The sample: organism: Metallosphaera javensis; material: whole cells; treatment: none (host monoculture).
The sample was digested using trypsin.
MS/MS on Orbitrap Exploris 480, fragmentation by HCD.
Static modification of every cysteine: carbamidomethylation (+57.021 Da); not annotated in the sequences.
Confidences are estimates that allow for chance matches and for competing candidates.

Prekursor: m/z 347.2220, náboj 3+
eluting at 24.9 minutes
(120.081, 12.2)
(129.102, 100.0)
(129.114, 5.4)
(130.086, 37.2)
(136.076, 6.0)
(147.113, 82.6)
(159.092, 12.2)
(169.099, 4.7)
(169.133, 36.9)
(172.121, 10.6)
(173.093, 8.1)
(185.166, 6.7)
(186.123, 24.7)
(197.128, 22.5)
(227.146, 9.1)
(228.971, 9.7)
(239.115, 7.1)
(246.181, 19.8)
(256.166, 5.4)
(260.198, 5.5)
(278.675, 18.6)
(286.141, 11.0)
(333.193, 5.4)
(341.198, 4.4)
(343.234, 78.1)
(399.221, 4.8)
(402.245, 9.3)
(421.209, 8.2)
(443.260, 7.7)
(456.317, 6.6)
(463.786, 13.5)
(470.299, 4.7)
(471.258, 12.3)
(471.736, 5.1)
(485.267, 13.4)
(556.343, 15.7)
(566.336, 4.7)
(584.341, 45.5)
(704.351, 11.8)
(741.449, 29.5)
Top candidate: IGKGEVIPVK (prob. 99%)
Formula: C48H86N12O13 | Monoisotopic mass: 1038.6437 Da | Precursor error: +0.4 ppm | Matched intensity: 75% | Backbone bonds with an ion: 7 of 9 | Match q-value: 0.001 | Observed mass: 1038.644 Da | Stretches of unproven order: G2-K3, G4-E5
Fragment matches:
y1-H2O: 129.102
y1-NH3: 130.086
y1: 147.113
internal PV-CO: 169.133
y3(2+): 172.121
internal GK: 186.123
internal PV: 197.128
y2: 246.181
internal GEV: 286.141
y3: 343.234
internal GEVI: 399.221
y4: 456.317
y9(2+): 463.786
b5: 485.267
a6: 556.343
b6: 584.341
y7: 741.449